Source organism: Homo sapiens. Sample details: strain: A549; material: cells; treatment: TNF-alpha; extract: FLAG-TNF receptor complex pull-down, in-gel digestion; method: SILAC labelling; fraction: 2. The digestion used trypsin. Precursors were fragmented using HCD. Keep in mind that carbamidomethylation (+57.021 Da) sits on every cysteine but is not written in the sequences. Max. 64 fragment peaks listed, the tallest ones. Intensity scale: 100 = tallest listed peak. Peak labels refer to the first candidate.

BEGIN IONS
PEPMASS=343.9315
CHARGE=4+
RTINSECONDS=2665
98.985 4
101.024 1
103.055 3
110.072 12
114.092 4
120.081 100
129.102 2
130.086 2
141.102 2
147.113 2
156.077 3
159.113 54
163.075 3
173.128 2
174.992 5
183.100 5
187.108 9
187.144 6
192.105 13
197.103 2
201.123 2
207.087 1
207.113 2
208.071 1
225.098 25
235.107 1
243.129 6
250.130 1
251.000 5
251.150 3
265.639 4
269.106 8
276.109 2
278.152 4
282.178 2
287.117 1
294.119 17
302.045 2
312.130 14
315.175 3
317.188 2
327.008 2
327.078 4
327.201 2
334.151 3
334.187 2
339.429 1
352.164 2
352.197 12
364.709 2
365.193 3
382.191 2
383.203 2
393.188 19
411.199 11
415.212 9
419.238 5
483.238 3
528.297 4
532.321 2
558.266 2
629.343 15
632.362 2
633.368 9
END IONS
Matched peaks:
110.072	imm. H
120.081	imm. F
129.102	y1-H2O
130.086	y1-NH3
147.113	y1
159.113	SV-CO internal
173.128	VT-CO internal
187.108	SV internal
197.103	a2
201.123	VT internal
207.087	b2-H2O
207.113	FS-CO internal
225.098	b2
235.107	FS internal
251.150	IH internal
269.106	HM internal
278.152	y2
294.119	b3-H2O
312.130	b3
315.175	y5(2+)
334.187	TIH-H2O internal
339.429	p-H2O(4+)
352.197	TIH internal
364.709	y6(2+)
382.191	IHM internal
383.203	a4
393.188	b4-H2O
411.199	b4
415.212	y3
483.238	TIHM internal
528.297	y4
558.266	b5
629.343	y5
Top hit: SHSVFSVTIHMK, probability 99%
Precursor error: -0.0 ppm
Protein match: Kinesin-like protein KIF11 (KIF11, P52732)
Residues: 235-246
Organism: Homo sapiens